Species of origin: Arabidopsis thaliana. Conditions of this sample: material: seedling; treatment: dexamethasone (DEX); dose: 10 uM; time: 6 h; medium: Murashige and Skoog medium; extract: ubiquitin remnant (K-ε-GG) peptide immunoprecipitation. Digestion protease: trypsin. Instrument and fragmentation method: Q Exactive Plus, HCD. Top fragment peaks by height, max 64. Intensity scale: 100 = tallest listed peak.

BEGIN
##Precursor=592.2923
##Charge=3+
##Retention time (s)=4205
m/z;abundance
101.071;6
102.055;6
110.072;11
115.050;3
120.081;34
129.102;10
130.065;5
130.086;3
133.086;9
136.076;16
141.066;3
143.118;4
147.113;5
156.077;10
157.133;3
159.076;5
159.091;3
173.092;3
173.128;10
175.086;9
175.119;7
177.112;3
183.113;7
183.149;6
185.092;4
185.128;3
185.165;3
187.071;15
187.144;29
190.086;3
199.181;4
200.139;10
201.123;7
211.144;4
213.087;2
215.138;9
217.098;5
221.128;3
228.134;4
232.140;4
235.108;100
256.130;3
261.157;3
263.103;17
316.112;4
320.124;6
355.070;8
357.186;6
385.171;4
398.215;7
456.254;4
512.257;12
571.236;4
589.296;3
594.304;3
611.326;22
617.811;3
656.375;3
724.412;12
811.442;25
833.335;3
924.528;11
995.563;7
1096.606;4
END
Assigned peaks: 102.055 = Imm-E, 110.072 = Imm-H, 120.081 = Imm-F, 156.077 = y1, 157.133 = int AL-CO, 159.076 = int GE-CO, 173.092 = int TA, 173.128 = int LS-CO, 183.113 = int LS-H2O, 185.128 = int AL, 187.071 = int GE, 201.123 = int LS, 235.108 = a2, 263.103 = b2, 316.112 = int GEE, 320.124 = b3, 357.186 = int NK(+114.04), 398.215 = y2, 456.254 = int VNK(+114.04), 512.257 = y3, 594.304 = y4-NH3, 611.326 = y4, 724.412 = y5, 811.442 = y6, 833.335 = b8-H2O, 924.528 = y7, 995.563 = y8, 1096.606 = y9
Candidate: DFGEETTALSIVNK(+114.04)H
How sure: near certain, 99%
Runners-up: none
Theoretical neutral mass: 1773.8533 Da | Matched intensity: 64% | Bonds covered: 11 of 14 | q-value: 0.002 | Residues the ladder does not order: D1-F2, E4-T6